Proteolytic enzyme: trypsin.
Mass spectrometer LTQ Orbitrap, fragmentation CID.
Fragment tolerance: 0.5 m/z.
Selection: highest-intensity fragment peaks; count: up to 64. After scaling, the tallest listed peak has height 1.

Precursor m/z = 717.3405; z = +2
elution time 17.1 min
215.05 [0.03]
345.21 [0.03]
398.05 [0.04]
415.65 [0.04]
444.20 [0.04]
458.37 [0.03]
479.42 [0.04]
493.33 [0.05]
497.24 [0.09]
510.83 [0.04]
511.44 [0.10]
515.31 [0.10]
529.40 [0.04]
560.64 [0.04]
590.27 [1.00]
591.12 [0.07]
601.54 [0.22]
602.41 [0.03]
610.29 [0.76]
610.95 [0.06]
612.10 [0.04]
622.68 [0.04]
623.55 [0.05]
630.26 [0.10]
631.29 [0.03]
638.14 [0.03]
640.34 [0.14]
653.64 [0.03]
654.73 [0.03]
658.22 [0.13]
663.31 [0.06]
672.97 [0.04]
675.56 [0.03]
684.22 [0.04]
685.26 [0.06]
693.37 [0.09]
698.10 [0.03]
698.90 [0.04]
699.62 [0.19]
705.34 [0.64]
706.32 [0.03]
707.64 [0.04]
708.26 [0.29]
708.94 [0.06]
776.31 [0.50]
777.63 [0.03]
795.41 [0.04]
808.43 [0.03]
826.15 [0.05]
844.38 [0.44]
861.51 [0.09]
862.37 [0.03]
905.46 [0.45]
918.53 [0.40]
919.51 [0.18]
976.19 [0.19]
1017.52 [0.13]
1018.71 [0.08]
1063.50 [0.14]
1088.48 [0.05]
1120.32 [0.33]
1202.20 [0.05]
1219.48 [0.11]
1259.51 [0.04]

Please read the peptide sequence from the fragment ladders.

The precursor appears at m/z 717.3405 with charge 2+; its neutral mass is 1432.666 Da.

y ladder, read from the C-terminal end, beginning with water plus a proton (19.018):
y? 493.33: +474.31 = a gap, left open
y? 590.27: +96.94 = P
y? 705.34: +115.07 = D
y? 776.31: +70.97 = A
y? 905.46: +129.15 = E
y? 976.19: +70.73 = A
y? 1063.50: +87.31 = S
y? 1120.32: +56.82 = G
y? 1219.48: +99.16 = V
From: last y ion; to: whole peptide (MH+); difference: 214.19 = a gap that may be D + V, or L/I + T (this step gives no order)

Here is the b series, read from the N-terminus and starting from a proton (1.007):
b? 458.37: +457.36 = a gap, left open
b? 529.40: +71.03 = A
b? 658.22: +128.82 = E
b? 844.38: +186.16 = a gap that may be W, or A + D, or E + G, or S + V (this step gives no order)
b? 1088.48: +244.10 = a gap that may be D + E, or F + P, or L/I + M, or M(+15.99) + P (this step gives no order)
b? 1259.51: +171.03 = a gap that may be G + N (this step gives no order)
From the last b ion to the whole peptide (MH+, less water): 156.15 = R

Joining the ladders at b 1088.48 and y 493.33: 147.13 = tentatively F, or M(+15.99)

What the steps support is (214.19 Da)VGSAEADP(147.13 Da)(171.03 Da)R; they leave the rest open.

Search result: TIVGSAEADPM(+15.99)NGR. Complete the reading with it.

214.19 = TI (calculated 214.132)
147.13 = M(+15.99) (calculated 147.035)
171.03 = NG (calculated 171.064)
Calculated mass 1432.662 Da; observed 1432.666 Da.

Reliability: 99%
Peak identities: 493.33 y4, 590.27 y5, 705.34 y6, 776.31 y7, 905.46 y8, 976.19 y9, 1063.50 y10, 1120.32 y11, 1219.48 y12, 610.29 y12 2+, 458.37 b5, 529.40 b6, 658.22 b7, 844.38 b9, 1088.48 b11, 1259.51 b13, 601.54 y12-H2O 2+, 511.44 b6-H2O, 640.34 b7-H2O, 630.26 a7, 708.26 parent-H2O 2+, 591.12 y5 13C, 706.32 y6 13C